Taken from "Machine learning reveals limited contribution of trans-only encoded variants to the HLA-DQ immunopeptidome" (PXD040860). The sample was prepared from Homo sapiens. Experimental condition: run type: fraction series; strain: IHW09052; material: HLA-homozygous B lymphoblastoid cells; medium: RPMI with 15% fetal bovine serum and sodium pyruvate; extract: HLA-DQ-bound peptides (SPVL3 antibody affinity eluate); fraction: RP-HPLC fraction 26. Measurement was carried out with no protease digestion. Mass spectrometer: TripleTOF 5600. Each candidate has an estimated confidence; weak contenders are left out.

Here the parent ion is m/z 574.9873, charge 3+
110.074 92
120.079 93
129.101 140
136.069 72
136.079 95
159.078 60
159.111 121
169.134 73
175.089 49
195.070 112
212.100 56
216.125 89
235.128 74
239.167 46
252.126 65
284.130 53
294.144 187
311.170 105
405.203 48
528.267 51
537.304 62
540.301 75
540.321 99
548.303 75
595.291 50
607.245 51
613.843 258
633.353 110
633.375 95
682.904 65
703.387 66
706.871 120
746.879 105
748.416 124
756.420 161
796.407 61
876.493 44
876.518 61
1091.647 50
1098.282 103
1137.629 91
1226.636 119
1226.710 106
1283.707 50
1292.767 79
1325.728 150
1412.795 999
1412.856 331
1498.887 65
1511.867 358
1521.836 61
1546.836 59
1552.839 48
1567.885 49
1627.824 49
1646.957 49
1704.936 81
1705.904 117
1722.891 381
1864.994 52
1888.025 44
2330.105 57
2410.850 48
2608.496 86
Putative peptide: NPVSVFWKTVSRRF, probability 90%
Precursor mass error: +2.0 ppm
Bonds covered: 5 of 13
Source protein: ADP-ribosyl cyclase/cyclic ADP-ribose hydrolase 1 (CD38, P28907)
Protein's organism: Homo sapiens
Neutral mass: 1721.940 Da
Residues whose order the peaks leave open: N1-P2, W7-F14
Ion assignments: y11+ 1412.795, y12+ 1511.867, y9++ 613.843, b3-NH3+ 294.144, y12++ 756.420, y10+ 1325.728, y6-NH3+ 748.416, y11++ 706.871, b2-NH3+ 195.070, y9+ 1226.710, b3+ 311.170, F immonium 120.079, y4-NH3+ 548.303, y8++ 540.301, y13-NH3++ 796.407, b2+ 212.100, y7-NH3+ 876.493